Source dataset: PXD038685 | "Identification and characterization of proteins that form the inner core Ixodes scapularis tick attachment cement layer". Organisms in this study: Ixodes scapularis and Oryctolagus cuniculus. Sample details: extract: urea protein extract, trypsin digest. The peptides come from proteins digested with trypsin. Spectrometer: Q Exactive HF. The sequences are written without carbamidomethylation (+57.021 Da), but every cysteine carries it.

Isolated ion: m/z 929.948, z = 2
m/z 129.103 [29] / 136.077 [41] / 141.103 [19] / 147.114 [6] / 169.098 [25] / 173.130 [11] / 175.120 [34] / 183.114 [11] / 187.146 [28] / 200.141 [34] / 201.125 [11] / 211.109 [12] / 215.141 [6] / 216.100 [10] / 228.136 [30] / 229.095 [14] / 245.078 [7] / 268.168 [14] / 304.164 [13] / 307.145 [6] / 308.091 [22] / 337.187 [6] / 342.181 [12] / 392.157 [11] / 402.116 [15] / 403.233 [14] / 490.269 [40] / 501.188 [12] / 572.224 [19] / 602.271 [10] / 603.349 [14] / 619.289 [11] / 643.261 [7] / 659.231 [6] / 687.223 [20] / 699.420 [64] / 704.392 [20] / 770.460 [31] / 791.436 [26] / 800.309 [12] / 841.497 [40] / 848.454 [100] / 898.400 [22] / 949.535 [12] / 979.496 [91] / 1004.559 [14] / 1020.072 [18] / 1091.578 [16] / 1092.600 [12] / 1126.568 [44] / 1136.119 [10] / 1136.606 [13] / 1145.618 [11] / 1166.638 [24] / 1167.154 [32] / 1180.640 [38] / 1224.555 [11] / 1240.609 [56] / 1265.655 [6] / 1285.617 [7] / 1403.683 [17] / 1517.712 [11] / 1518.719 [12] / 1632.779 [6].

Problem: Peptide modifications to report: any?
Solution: No, none.

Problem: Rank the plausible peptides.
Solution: {"NLNNYNFMGSTLSVER": "99%"}

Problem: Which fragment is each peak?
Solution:
  175.120 y1
  304.164 y2
  403.233 y3
  490.269 y4
  603.349 y5
  791.436 y7
  848.454 y8
  979.496 y9
  1126.568 y10
  1240.609 y11
  1403.683 y12
  1517.712 y13
  228.136 b2
  342.181 b3
  619.289 b5
  211.109 b2-NH3
  200.141 a2
  173.130 int LS-CO
  183.114 int LS-H2O
  187.146 int TL-CO
  201.125 int LS
  215.141 int TL
  229.095 int NN
  392.157 int NNY
  136.077 imm(Y)
  1518.719 y13 isotope

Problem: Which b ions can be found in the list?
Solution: b2, b3 and b5.

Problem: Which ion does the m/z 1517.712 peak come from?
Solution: The peak at m/z 1517.712 is assigned to y13, which represents the last 13 residues (NYNFMGSTLSVER), charge 1+.

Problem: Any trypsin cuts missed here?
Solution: No missed cleavages.

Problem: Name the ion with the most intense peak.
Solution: Ion: y8. m/z: 848.454. Corresponds to the last 8 residues (GSTLSVER), charge 1+.